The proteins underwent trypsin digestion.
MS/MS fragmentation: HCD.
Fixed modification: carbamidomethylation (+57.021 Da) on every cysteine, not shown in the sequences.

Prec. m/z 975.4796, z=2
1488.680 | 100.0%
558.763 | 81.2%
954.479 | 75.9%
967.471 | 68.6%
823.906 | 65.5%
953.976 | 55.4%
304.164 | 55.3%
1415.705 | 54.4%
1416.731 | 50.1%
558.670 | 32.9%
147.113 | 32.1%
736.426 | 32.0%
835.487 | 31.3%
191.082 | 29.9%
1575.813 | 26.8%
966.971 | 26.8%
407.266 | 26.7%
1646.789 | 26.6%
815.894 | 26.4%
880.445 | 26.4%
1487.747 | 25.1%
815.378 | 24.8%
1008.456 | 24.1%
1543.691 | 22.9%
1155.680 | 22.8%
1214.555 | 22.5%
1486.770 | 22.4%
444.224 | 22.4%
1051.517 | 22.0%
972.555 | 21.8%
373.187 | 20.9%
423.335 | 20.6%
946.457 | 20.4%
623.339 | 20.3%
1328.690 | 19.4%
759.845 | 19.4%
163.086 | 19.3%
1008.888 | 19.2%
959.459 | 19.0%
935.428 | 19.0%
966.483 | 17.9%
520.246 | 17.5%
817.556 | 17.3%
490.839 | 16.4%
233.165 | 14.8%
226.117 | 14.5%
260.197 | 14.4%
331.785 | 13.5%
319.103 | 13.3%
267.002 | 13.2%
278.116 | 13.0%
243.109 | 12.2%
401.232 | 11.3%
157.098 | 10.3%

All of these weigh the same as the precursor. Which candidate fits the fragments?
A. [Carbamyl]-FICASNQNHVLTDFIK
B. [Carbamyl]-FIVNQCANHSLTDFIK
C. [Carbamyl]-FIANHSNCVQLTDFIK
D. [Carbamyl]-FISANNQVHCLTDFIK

Candidate A. Matching b and y ions: 17 for A, 12 for B, 12 for C and 12 for D.

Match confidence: almost certain
Peaks accounted for: 147.113: y1 +K, 260.197: y2 +I, 407.266: y3 +F, 623.339: y5 +TD, 736.426: y6 +L, 835.487: y7 +V, 972.555: y8 +H, 1328.690: y11 +NQN, 1415.705: y12 +S, 1486.770: y13 +A, 1646.789: y14 +C, 823.906: y14²⁺, 880.445: y15²⁺ +I, 191.082: b1 +[Carbamyl]-F, 304.164: b2 +I, 1214.555: b10, 1543.691: b13 +LTD, 815.378: y14-NH3²⁺, 163.086: a1, 966.483: parent-H2O²⁺, 966.971: parent-NH3²⁺